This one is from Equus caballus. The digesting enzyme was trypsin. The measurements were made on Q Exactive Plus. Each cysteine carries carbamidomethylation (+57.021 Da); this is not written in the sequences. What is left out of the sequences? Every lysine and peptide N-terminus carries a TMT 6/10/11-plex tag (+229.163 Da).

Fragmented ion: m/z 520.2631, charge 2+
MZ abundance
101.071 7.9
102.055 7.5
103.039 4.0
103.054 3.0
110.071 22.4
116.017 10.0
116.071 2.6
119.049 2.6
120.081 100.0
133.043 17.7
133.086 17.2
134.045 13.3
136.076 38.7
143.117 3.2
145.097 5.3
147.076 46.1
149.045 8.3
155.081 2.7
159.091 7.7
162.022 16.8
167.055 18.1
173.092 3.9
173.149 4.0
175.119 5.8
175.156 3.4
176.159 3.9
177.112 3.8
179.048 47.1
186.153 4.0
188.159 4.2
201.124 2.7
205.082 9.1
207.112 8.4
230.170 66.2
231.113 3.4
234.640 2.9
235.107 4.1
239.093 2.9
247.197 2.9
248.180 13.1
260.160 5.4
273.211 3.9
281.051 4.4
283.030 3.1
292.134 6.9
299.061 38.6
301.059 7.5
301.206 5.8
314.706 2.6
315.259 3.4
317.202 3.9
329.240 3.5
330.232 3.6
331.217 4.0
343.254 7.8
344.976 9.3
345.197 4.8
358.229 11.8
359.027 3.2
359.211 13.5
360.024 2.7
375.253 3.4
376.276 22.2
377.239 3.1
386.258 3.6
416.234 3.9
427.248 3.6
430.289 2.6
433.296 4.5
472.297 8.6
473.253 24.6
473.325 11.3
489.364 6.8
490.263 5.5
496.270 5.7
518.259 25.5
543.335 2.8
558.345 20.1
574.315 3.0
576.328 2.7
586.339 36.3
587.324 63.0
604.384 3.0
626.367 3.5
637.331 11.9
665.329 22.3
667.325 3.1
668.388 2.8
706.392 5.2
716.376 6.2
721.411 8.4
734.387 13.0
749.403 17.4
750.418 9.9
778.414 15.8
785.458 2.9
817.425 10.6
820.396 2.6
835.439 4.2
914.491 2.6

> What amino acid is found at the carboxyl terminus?
Aspartate (D).

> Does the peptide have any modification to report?
None to report.

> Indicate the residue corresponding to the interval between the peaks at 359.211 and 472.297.
Difference 113.086, in line with leucine or isoleucine (L/I) (residue mass 113.084).

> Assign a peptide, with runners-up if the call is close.
1. ELDFTAD: 99%

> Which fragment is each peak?
102.055  immonium E
120.081  immonium F
134.045  y(1)
205.082  y(2)
230.170  intact tag
331.217  a(1)
359.211  b(1)
472.297  b(2)
587.324  b(3)
706.392  a(4)
716.376  b(4)-H2O
734.387  b(4)
817.425  b(5)-H2O
835.439  b(5)

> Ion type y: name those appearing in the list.
y1 and y2.

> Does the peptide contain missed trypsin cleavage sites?
The peptide contains none.

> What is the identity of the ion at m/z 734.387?
m/z 734.387 is assigned as b(4), that is, the first 4 residues (ELDF), charge 1+.

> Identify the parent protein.
EF-hand domain-containing protein (A0A3Q2I6I4), residues 198 to 204 (not unique: other genes encoding it, 1).